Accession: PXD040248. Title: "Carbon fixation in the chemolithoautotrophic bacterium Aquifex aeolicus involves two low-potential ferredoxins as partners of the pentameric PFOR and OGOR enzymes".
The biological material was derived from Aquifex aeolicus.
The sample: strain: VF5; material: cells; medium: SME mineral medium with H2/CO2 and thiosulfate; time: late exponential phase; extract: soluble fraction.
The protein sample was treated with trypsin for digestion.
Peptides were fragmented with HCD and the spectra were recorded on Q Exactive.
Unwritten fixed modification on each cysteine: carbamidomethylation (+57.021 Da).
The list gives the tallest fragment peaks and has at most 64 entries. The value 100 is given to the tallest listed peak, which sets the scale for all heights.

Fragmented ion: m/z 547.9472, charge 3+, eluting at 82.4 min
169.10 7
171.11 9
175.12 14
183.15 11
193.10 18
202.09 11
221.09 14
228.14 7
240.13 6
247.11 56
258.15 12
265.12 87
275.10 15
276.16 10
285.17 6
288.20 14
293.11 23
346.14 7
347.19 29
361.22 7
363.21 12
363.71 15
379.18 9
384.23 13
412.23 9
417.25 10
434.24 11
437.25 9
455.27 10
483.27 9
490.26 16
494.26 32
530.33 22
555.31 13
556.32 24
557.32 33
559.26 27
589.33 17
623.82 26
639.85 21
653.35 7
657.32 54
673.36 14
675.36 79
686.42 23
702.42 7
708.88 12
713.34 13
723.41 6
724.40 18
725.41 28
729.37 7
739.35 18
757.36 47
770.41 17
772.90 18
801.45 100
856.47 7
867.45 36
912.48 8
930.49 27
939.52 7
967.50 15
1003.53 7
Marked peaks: 276.16 [y2], 347.19 [y3], 494.26 [y4], 657.32 [y5], 770.41 [y6], 867.45 [y7], 434.24 [y7^2+], 639.85 [y11^2+], 675.36 [y12^2+], 293.11 [b2], 258.15 [y2-18], 275.10 [b2-18], 346.14 [b3-18], 559.26 [b5-18], 757.36 [b7-18], 379.18 [b7-18^2+], 967.50 [b9-18], 739.35 [b13-18^2+], 265.12 [a2], 285.17 [int AGR], 412.23 [int GRPT]
Proposed peptides:
#1 EYAGRPTPLYFAEK 99%
Formula: C77H112N18O22; Theoretical neutral mass: 1640.8199 Da; Mass error: -0.1 ppm; Intensity explained: 44%; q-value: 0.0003; Protein: Tryptophan synthase beta chain 1 (trpB1, O66923); Protein positions: 53-66